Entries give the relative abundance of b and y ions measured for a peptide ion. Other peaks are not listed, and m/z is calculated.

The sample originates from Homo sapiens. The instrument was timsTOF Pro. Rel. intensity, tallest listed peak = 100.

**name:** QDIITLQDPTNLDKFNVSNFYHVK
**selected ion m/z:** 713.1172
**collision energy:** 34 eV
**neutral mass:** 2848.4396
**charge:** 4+
       m/z   Relative        ion
--------------------------------
   244.093        100         b2
   357.177         76         b3
   470.261         63         b4
   546.303         87         y4
   571.309         60         b5
   684.393         27         b6
   798.417         96      b14++
   807.415         87         y6
   862.941         71      y14++
   894.447         47         y7
   913.465         74      y15++
   927.478         57         b8
   961.992         63      y16++
  1107.558         79         y9

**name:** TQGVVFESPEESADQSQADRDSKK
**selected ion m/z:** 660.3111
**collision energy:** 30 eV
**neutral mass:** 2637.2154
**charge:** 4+
       m/z   Relative        ion
--------------------------------
   362.240         38         y3
   386.203         32         b4
   485.272         32         b5
   517.765         39       y9++
   632.340         66         b6
   633.368         21         y5
   639.308          8      y11++
   674.826         37      y12++
   718.342        100      y13++
   761.383         33         b7
   782.864         33      y14++
   819.432          8         y7
   847.385         32      y15++
   848.415         15         b8
   895.911         25      y16++
   939.427         52      y17++
  1077.483         26      y19++

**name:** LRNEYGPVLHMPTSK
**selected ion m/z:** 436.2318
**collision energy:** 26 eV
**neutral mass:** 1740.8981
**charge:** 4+
       m/z   Relative        ion
--------------------------------
   350.676         74       y6++
   384.235        100         b3
   432.245         78         y4
   505.279         59       y9++
   513.278         64         b4
   563.286         27         y5
   676.341         52         b5
   700.345         46         y6
   733.363         43         b6
   813.429         58         y7
   929.484         43         b8

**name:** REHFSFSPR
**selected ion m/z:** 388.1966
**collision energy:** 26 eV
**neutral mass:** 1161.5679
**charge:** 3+
       m/z   Relative        ion
--------------------------------
   212.109         15       b3++
   272.172         33         y2
   286.151         41         b2
   359.204         32         y3
   423.210        100         b3
   506.272         32         y4
   570.278         25         b4
   593.304         47         y5
   657.310         26         b5
   740.373         28         y6

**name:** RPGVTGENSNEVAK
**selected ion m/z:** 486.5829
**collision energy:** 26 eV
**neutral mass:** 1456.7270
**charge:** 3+
       m/z   Relative        ion
--------------------------------
   311.183         45         b3
   317.218        100         y3
   324.172         77       y6++
   410.251         98         b4
   446.261         28         y4
   511.299         51         b5
   560.304         91         y5
   568.320         41         b6
   571.265         67      b11++
   647.336         44         y6
   697.363         47         b7
   761.379         28         y7
   811.406         40         b8
   890.421         26         y8
   898.438         22         b9
  1012.481         35        b10

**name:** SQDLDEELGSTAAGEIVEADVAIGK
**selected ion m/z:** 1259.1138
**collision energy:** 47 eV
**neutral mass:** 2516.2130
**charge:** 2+
       m/z   Relative        ion
--------------------------------
   317.218         78         y3
   331.125         53         b3
   388.255         72         y4
   559.236         60         b5
   602.351         97         y6
   673.388         33         y7
   688.278        100         b6
   802.430         62         y8
   817.321         45         b7
   901.499         50         y9
   930.405         33         b8
   987.427         16         b9
  1014.583         32        y10
  1074.459         16        b10
  1200.647         20        y12
  1246.543         57        b12
  1317.580         35        b13

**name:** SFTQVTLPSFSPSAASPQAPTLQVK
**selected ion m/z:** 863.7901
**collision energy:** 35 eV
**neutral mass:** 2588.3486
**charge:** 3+
       m/z   Relative        ion
--------------------------------
   336.155         49         b3
   374.240         28         y3
   464.214         63         b4
   491.290        100       y9++
   534.806         49      y10++
   563.282         41         b5
   588.372         13         y5
   649.359         47      y13++
   664.330         33         b6
   685.424         46         y6
   697.886         36      y14++
   741.402         38      y15++
   756.461         25         y7
   777.414         56         b7
   858.452         48      y17++
   884.520          5         y8
   906.978         52      y18++
   961.499         27         b9
   963.520         43      y19++
   981.573         26         y9
  1014.044         64      y20++
  1068.605         41        y10
  1108.567         23        b10
  1127.608         47      y22++
  1210.679          5        y12
  1297.711         28        y13
  1394.764         18        y14
  1608.790         30        b16

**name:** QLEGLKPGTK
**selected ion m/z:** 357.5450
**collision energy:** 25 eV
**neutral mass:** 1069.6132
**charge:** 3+
       m/z   Relative        ion
--------------------------------
   248.160         72         y2
   305.182         65         y3
   350.721         97       y7++
   402.235         82         y4
   530.330         82         y5
   541.298        100         b5
   700.435         72         y7
   829.478         34         y8